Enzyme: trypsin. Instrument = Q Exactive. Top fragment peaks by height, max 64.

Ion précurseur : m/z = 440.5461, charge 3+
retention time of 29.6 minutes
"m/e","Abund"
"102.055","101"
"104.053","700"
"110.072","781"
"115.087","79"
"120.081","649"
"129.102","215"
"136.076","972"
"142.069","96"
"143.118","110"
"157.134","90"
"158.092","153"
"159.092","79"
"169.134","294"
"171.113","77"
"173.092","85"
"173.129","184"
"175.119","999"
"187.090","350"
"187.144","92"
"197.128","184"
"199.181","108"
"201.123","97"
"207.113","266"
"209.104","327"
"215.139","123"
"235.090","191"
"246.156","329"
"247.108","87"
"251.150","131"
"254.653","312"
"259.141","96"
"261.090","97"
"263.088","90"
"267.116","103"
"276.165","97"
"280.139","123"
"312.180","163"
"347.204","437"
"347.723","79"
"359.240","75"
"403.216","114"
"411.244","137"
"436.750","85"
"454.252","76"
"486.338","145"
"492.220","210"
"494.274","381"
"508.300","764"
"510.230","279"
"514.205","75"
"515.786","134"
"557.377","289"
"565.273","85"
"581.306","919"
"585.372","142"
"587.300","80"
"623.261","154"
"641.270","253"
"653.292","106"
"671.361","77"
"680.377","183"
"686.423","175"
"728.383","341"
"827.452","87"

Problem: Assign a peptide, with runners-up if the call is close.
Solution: MMETVGYPVHR
Certainty: 0.99

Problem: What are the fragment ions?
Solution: 175.12: y1 | 312.18: y2 | 411.24: y3 | 508.30: y4 | 254.65: y4^2 | 671.36: y5 | 728.38: y6 | 827.45: y7 | 263.09: b2 | 158.09: y1-NH3 | 235.09: a2 | 102.06: Imm-E | 104.05: Imm-M | 110.07: Imm-H | 136.08: Imm-Y

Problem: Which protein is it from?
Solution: Pseudouridine synthase (rluB, Q0RNI8), residues 208 to 218.

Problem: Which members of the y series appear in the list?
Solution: y1, y2, y3, y4, y5, y6 and y7.